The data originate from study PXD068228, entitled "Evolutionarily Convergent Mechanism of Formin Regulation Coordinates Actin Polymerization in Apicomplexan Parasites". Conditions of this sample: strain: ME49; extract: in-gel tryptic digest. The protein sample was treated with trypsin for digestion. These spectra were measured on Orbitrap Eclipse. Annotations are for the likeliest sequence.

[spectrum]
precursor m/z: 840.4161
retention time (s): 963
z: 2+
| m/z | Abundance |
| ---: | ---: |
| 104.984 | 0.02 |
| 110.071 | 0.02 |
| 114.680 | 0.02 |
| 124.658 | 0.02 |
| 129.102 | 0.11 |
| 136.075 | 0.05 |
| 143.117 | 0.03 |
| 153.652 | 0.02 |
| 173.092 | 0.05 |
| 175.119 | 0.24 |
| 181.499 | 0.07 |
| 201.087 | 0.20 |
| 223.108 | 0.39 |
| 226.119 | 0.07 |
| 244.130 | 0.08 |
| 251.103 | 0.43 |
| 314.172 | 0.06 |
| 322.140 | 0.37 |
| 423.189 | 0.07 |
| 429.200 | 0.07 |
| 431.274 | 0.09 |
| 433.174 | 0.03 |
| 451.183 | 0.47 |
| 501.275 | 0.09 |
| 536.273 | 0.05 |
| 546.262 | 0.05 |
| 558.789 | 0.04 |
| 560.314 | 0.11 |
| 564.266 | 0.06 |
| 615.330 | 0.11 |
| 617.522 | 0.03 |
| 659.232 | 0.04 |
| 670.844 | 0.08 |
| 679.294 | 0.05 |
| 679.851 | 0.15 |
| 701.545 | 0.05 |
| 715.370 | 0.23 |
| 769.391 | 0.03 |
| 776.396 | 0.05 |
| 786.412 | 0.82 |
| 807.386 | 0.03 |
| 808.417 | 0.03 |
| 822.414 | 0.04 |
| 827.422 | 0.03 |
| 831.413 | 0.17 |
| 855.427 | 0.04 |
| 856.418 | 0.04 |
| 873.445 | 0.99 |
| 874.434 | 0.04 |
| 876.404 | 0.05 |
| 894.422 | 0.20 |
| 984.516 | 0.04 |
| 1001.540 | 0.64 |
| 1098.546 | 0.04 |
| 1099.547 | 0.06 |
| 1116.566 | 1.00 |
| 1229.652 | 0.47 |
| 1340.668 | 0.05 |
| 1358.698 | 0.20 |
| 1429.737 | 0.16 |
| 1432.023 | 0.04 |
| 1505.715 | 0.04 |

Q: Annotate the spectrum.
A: 136.08: imm. Y, 173.09: internal AE-CO, 175.12: y1, 201.09: internal AE, 223.11: a2, 244.13: internal DK, 251.10: b2, 314.17: internal AEI, 322.14: b3, 423.19: a4, 429.20: internal AEID, 431.27: y3, 433.17: b4-H2O, 451.18: b4, 501.28: y8²⁺, 536.27: a5, 546.26: b5-H2O, 558.79: y9²⁺, 560.31: y4, 564.27: b5, 615.33: y10²⁺, 670.84: y11-H2O²⁺, 679.29: b6, 679.85: y11²⁺, 715.37: y12²⁺, 769.39: y6-NH3, 786.41: y6, 807.39: b7, 831.41: prec-H2O²⁺, 855.43: y7-H2O, 856.42: y7-NH3, 873.45: y7, 876.40: b8-H2O, 894.42: b8, 984.52: y8-NH3, 1001.54: y8, 1098.55: y9-H2O, 1099.55: y9-NH3, 1116.57: y9, 1229.65: y10, 1358.70: y11, 1429.74: y12, 1505.72: b13

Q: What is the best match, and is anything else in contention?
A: SYAEIDKSPEEQKR
Posterior probability: 99%